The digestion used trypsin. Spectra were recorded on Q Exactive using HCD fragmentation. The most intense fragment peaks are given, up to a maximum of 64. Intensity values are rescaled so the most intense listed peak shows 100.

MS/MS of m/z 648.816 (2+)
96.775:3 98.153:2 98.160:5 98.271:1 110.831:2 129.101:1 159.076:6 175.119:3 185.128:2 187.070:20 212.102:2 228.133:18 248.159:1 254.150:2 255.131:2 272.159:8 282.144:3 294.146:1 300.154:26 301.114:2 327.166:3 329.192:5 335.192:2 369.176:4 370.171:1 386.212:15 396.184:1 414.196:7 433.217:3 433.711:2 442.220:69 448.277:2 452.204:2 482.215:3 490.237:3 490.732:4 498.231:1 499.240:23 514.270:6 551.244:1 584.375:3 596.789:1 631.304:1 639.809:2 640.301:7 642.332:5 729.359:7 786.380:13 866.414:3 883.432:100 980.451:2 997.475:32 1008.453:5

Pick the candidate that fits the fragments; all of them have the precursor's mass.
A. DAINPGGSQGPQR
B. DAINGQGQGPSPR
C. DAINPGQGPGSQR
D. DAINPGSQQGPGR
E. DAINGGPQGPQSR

Answer: D
How many b and y ions match? 10 for A, 8 for B, 10 for C, 14 for D and 8 for E.

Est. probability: 99%
Ions assigned: y9 (883.432), y9++ (442.220), y10 (997.475), b3 (300.154), y10++ (499.240), b2 (187.070), int IN (228.133), y4 (386.212), y8 (786.380), a3 (272.159), precursor-NH3++ (640.301), b4 (414.196), y7 (729.359), a2 (159.076), y5 (514.270), y6 (642.332), y3 (329.192), y10-NH3++ (490.732), b3-H2O (282.144), y1 (175.119), y9-NH3 (866.414), y10-H2O++ (490.237), y9-H2O++ (433.217), int NP (212.102), precursor-H2O++ (639.809), int AI (185.128), y10-NH3 (980.451), y9-NH3++ (433.711), b6-NH3 (551.244), int PGSQQ (498.231), int PGSQ (370.171), b4-H2O (396.184)